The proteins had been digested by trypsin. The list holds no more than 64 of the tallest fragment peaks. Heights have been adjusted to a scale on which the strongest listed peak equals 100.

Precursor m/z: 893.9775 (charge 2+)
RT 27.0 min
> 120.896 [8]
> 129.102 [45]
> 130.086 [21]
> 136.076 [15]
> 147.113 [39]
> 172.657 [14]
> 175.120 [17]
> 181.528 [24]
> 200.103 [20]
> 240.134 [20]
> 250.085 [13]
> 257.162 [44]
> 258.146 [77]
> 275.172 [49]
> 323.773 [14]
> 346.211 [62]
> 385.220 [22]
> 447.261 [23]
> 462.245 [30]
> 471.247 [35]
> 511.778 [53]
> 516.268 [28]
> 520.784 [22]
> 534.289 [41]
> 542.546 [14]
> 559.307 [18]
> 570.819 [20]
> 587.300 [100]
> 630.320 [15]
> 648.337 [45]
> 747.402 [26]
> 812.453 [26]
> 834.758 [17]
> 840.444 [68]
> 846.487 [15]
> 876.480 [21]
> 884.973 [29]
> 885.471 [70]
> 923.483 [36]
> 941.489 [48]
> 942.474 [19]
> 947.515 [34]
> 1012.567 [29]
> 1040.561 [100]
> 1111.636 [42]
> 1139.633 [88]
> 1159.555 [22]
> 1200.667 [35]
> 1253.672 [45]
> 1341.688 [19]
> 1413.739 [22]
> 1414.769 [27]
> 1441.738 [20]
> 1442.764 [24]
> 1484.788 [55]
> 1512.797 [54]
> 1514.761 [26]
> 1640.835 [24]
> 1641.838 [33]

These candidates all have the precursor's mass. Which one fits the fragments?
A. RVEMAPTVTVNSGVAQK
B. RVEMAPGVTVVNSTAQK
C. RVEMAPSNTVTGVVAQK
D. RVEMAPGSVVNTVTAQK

B, i.e. RVEMAPGVTVVNSTAQK. Count of matched b and y ions: 10 for A, 22 for B, 10 for C and 11 for D.

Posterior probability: 99%
Assigned peaks: 147.113 y1+, 275.172 y2+, 346.211 y3+, 447.261 y4+, 534.289 y5+, 648.337 y6+, 747.402 y7+, 947.515 y9+, 1200.667 y12+, 385.220 b3+, 516.268 b4+, 587.300 b5+, 840.444 b8+, 941.489 b9+, 471.247 b9++, 1040.561 b10+, 520.784 b10++, 1139.633 b11+, 1253.672 b12+, 1441.738 b14+, 1512.797 b15+, 1640.835 b16+, 129.102 y1-H2O+, 130.086 y1-NH3+, 257.162 y2-H2O+, 258.146 y2-NH3+, 630.320 y6-H2O+, 1514.761 y15-NH3+, 923.483 b9-H2O+, 462.245 b9-H2O++, 511.778 b10-H2O++, 559.307 a5+, 812.453 a8+, 1012.567 a10+, 1111.636 a11+, 1484.788 a15+, 884.973 prec-H2O++, 885.471 prec-NH3++, 200.103 int(AQ), 1641.838 b16+ iso1